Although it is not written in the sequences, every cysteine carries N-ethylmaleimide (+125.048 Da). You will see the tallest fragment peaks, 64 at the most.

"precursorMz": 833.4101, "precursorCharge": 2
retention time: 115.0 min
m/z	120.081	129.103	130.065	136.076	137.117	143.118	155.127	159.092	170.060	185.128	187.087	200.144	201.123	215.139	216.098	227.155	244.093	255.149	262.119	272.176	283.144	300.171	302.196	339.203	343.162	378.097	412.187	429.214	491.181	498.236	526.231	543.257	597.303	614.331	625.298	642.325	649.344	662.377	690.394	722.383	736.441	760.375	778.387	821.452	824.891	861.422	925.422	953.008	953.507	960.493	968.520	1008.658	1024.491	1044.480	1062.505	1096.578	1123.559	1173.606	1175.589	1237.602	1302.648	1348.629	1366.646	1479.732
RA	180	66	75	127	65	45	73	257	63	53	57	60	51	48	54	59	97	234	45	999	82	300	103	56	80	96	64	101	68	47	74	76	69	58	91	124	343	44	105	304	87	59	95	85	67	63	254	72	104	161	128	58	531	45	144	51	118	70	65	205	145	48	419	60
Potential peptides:
1. WIENVVM[+15.9949]EPSYFK[+8.0142] (0.99)
Modifications: oxidation on M7 and a heavy SILAC label on K13; Elemental formula: C72[13C]6H112N14[15N]2O22S; Theoretical neutral mass: 1664.8000 Da; Precursor error: +3.4 ppm; Bonds covered: 10 of 12; Source protein: Negative elongation factor D (TH1, Q24134); Measured neutral mass: 1664.806 Da; Order taken from the database: P9-Y11
Annotation:
- Imm-F, 120.081
- Imm-Y, 136.076
- y1-H2O, 137.117
- y1, 155.127
- Imm-W, 159.092
- int. EN-CO, 216.098
- int. EN, 244.093
- a2, 272.176
- b2, 300.171
- y2, 302.196
- int. ENV, 343.162
- b3, 429.214
- b4-NH3, 526.231
- b4, 543.257
- a5, 614.331
- b5-NH3, 625.298
- b5, 642.325
- y5, 649.344
- y6-H2O, 760.375
- y6, 778.387
- precursor-NH3²⁺, 824.891
- y7-CH4SO, 861.422
- y7, 925.422
- y8-CH4SO, 960.493
- y8, 1024.491
- y9, 1123.559
- y10-CH4SO, 1173.606
- y10, 1237.602
- y11-CH4SO, 1302.648
- y11-H2O, 1348.629
- y11, 1366.646
- y12, 1479.732

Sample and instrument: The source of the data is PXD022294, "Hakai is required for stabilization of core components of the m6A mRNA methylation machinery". The sample originates from Drosophila melanogaster. Recorded for this sample: strain: S2R+; material: cells; silac mix: Hakai knockdown (heavy) vs lacZ control knockdown (light), forward. Proteins were subjected to digestion with trypsin. MS2 spectra: HCD, acquired on Q Exactive Plus.